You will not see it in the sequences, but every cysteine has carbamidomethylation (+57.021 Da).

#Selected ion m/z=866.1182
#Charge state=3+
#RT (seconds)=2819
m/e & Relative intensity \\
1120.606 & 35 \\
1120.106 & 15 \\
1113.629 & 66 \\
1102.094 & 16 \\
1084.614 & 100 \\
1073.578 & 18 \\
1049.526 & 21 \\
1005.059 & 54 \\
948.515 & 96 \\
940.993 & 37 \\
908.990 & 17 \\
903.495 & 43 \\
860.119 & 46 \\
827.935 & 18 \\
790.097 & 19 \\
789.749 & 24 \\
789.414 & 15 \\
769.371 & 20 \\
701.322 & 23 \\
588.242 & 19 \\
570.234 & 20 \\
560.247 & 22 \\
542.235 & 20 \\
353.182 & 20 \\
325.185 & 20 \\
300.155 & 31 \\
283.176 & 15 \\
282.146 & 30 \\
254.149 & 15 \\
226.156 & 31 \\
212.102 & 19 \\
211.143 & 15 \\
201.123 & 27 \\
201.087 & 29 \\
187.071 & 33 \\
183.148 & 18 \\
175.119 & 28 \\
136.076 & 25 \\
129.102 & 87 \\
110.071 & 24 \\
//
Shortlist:
  ETYGHLGALGCAGPKPALISWLER (prob. 90%)
Error: +2.3 ppm | Intensity explained: 46% | Bond coverage: 8 of 23 | Order not fixed by the main ion series: E1-T2, G7-L9, G10-K15, P16-E23
Peak annotations: 175.119: y1 +R; 1084.614: y9; 827.935: y15++; 948.515: y18++ +GAL; 1005.059: y19++ +L; 1073.578: y20++ +H; 1102.094: y21++ +G; 789.414: y22+++ +Y; 588.242: b5; 701.322: b6 +L; 570.234: b5-H2O; 560.247: a5; 860.119: prec-H2O+++; 283.176: int. GPK; 110.071: immonium H; 136.076: immonium Y; 789.749: y22+++ M+1

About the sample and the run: Experimental condition: run type: standard. The method of fragmentation was HCD. Origin: chemical peptide synthesis.